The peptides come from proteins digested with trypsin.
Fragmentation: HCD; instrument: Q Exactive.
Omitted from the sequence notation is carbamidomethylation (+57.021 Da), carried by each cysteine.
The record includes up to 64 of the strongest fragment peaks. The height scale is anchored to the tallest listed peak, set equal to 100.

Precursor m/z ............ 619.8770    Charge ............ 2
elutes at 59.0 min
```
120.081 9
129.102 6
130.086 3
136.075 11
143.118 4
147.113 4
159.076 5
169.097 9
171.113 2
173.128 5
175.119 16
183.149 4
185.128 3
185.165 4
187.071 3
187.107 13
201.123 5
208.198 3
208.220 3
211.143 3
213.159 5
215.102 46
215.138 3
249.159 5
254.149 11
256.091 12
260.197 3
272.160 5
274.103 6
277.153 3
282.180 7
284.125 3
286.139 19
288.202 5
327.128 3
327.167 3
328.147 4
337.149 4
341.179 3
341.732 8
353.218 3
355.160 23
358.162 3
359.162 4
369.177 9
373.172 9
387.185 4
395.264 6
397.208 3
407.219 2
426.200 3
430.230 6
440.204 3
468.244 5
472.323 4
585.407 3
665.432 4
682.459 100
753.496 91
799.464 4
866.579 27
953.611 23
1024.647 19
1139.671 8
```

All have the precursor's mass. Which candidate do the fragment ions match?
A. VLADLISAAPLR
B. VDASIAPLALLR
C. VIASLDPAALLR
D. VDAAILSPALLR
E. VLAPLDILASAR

VDASIAPLALLR, choice B.

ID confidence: very high
Peak identities: 159.076 internal AS; 169.097 internal AP; 173.128 internal SI-CO; 175.119 y1; 183.149 internal PL-CO; 185.128 internal IA; 187.071 internal DA; 187.107 a2; 201.123 internal SI; 211.143 internal PL; 215.102 b2; 254.149 internal ASI-H2O; 256.091 internal DAS-H2O; 272.160 internal ASI; 274.103 internal DAS; 282.180 internal IAP; 286.139 b3; 288.202 y2; 341.732 y6 2+; 353.218 internal APLA; 355.160 b4-H2O; 373.172 b4; 387.185 internal DASI; 395.264 internal IAPL; 468.244 b5-H2O; 472.323 y4; 585.407 y5; 665.432 y6-NH3; 682.459 y6; 753.496 y7; 866.579 y8; 953.611 y9; 1024.647 y10; 1139.671 y11